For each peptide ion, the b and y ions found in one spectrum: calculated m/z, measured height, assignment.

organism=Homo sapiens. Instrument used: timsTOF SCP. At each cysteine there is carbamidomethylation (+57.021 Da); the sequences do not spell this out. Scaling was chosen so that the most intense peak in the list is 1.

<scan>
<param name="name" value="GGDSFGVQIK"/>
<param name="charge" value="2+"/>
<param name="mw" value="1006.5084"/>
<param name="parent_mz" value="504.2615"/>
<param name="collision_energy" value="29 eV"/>
<mz>464.178 487.324 544.345 691.414 778.446 893.473</mz>
<relInt>0.14 0.27 1.00 0.43 0.41 0.33</relInt>
<annotation>"b5" "y4" "y5" "y6" "y7" "y8"</annotation>
</scan>

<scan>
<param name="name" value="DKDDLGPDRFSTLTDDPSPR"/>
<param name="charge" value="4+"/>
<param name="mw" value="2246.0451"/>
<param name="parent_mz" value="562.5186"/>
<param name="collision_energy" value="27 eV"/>
<mz>244.129 322.648 359.156 359.204 394.183 456.257 474.183 571.283 587.267 623.789 644.289 674.312 686.310 730.854 781.378 787.358 838.892 896.405 900.442</mz>
<relInt>0.46 0.76 0.63 0.89 0.93 1.00 0.43 0.32 0.49 0.67 0.65 0.91 0.60 0.69 0.85 0.42 0.69 0.62 0.51</relInt>
<annotation>"b2" "b6 2+" "b3" "y3" "y7 2+" "y4" "b4" "y5" "b5" "b11 2+" "b6" "b12 2+" "y6" "b13 2+" "b14 2+" "y7" "b15 2+" "b16 2+" "y8"</annotation>
</scan>

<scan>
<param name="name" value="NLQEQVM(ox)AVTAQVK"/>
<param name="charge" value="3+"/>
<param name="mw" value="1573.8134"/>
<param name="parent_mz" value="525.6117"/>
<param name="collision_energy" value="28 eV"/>
<mz>356.193 432.236 445.277 485.235 546.325 613.294 645.393 712.362 716.430 863.466 930.435</mz>
<relInt>0.12 0.25 0.34 0.46 1.00 0.69 0.27 0.26 0.63 0.32 0.32</relInt>
<annotation>"b3" "y8 2+" "y4" "b4" "y5" "b5" "y6" "b6" "y7" "y8" "b8"</annotation>
</scan>

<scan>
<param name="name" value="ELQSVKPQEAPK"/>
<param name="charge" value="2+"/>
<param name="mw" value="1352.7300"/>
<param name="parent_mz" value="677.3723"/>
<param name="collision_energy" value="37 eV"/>
<mz>243.134 244.166 315.203 371.193 444.245 458.225 557.293 572.304 669.357 685.388 797.452 896.520 983.552 1039.542 1110.579 1111.611</mz>
<relInt>0.58 0.55 0.72 0.75 0.42 0.56 0.67 0.20 1.00 0.29 0.45 0.35 0.43 0.30 0.37 0.26</relInt>
<annotation>"b2" "y2" "y3" "b3" "y4" "b4" "b5" "y5" "y6" "b6" "y7" "y8" "y9" "b9" "b10" "y10"</annotation>
</scan>

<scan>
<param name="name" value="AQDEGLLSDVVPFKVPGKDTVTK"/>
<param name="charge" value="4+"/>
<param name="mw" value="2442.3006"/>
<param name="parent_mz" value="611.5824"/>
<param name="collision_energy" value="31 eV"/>
<mz>448.277 501.194 536.822 614.278 658.882 708.417 727.362 748.420 757.951 815.464 845.473 915.522 929.421 944.541 1072.636</mz>
<relInt>0.39 0.43 1.00 0.63 0.95 1.00 0.52 0.37 0.78 0.69 0.30 0.66 0.93 0.41 0.29</relInt>
<annotation>"y4" "b5" "y10 2+" "b6" "y12 2+" "y13 2+" "b7" "y7" "y14 2+" "y15 2+" "y8" "y17 2+" "b9" "y9" "y10"</annotation>
</scan>

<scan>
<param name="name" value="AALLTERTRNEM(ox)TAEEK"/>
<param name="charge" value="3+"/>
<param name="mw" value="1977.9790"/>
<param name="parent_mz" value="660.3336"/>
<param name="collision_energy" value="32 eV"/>
<mz>256.166 276.155 369.250 405.198 470.297 476.235 506.799 563.820 577.283 628.341 690.830 724.318 752.383 787.901 852.423 862.418 916.944 918.960</mz>
<relInt>0.35 0.92 0.87 0.41 0.51 0.32 0.46 0.62 0.56 0.43 0.36 0.30 0.52 0.64 0.60 0.63 1.00 0.54</relInt>
<annotation>"b3" "y2" "b4" "y3" "b5" "y4" "b9 2+" "b10 2+" "y5" "b11 2+" "y11 2+" "y6" "b13 2+" "b14 2+" "b15 2+" "y14 2+" "b16 2+" "y15 2+"</annotation>
</scan>

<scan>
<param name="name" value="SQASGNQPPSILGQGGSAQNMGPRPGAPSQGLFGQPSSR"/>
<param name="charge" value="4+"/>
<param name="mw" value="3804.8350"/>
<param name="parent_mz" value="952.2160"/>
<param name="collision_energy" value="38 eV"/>
<mz>287.135 374.167 389.696 431.188 446.236 446.238 474.749 538.778 545.231 574.294 630.820 631.316 673.290 770.343 778.384 869.953 891.468 898.464 948.490 954.428 963.984 1021.005 1067.512 1076.548 1085.035 1120.553 1161.056 1163.580 1164.069 1180.596 1192.580 1221.091 1237.617 1260.633 1285.120 1313.631</mz>
<relInt>0.52 0.20 0.47 0.25 0.37 0.47 0.24 0.61 0.23 1.00 0.53 0.36 0.97 0.22 0.65 0.49 0.19 0.50 0.29 0.17 0.18 0.48 0.18 0.33 0.45 0.31 0.25 0.20 0.35 0.37 0.28 0.11 0.35 0.22 0.37 0.38</relInt>
<annotation>"b3" "b4" "y7 2+" "b5" "y4" "y8 2+" "y9 2+" "y10 2+" "b6" "y5" "y12 2+" "y6" "b7" "b8" "y7" "y17 2+" "y8" "y18 2+" "y9" "b10" "y19 2+" "y20 2+" "b11" "y10" "y21 2+" "y22 2+" "b24 2+" "y11" "y23 2+" "b12" "y24 2+" "y25 2+" "b13" "y12" "y26 2+" "y27 2+"</annotation>
</scan>

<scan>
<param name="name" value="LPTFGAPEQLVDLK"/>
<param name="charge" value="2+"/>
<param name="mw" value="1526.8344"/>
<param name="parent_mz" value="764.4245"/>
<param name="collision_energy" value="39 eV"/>
<mz>260.197 312.192 375.224 459.260 474.292 516.282 587.319 587.376 715.435 813.414 844.477 941.473 941.530 1012.567 1069.589 1153.625 1216.657 1268.652 1317.705</mz>
<relInt>0.82 0.51 1.00 0.85 0.78 0.37 0.91 0.49 0.68 0.49 0.76 0.73 0.30 0.77 0.69 0.48 0.09 0.26 0.75</relInt>
<annotation>"y2" "b3" "y3" "b4" "y4" "b5" "b6" "y5" "y6" "b8" "y7" "b9" "y8" "y9" "y10" "b11" "y11" "b12" "y12"</annotation>
</scan>

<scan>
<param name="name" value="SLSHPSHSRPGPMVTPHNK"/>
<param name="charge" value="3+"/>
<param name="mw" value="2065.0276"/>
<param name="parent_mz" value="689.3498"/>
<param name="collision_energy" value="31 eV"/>
<mz>288.155 425.214 495.249 495.267 746.358 772.891 786.391 821.418 889.947 903.447 933.463 990.005</mz>
<relInt>1.00 0.64 0.07 0.57 0.18 0.54 0.83 0.69 0.19 0.89 0.40 0.74</relInt>
<annotation>"b3" "b4" "b9 2+" "y4" "b7" "y14 2+" "b15 2+" "y15 2+" "y16 2+" "b17 2+" "y17 2+" "y18 2+"</annotation>
</scan>